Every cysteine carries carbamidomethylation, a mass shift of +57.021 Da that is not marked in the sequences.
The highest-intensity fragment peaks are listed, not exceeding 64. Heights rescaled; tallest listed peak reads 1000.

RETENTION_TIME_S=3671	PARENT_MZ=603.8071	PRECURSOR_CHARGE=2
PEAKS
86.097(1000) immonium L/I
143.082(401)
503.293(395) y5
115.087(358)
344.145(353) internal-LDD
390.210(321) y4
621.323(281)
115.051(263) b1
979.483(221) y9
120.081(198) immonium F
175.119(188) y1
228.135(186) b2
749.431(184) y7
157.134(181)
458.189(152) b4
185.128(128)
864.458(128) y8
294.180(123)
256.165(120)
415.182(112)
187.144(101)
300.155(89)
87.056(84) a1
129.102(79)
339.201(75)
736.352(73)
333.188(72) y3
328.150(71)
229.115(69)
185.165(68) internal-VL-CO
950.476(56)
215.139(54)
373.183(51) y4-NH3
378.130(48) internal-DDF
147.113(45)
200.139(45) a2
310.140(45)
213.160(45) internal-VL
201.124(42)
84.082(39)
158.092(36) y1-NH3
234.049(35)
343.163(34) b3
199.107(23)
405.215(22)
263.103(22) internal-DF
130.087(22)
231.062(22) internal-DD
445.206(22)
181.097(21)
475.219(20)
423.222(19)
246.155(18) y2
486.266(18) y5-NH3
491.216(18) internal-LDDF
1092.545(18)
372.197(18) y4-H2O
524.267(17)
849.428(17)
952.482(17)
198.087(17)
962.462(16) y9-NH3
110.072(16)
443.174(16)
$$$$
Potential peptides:
1. (+43.01)-ALDDFVLGSAR, probability 99%
PTMs: carbamylation on the N-terminus | Chemical formula: C52H83N15O18 | Monoisotopic mass: 1205.6041 Da | Matched intensity: 60% | Bond coverage: 9 of 10 | From protein: PRA1 family protein 2 (PRAF2, O60831) | Order not shown by the fragments: F5-V6

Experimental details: Sample organism: Homo sapiens. Sample details: material: lung tissue; clinical group: lung squamous cell carcinoma tumor; method: label-free LC-MS/MS, Q Exactive, basic reversed-phase fractionation; fraction: bRPLC fraction 06. Proteolysis: trypsin. Which fragmentation method? HCD.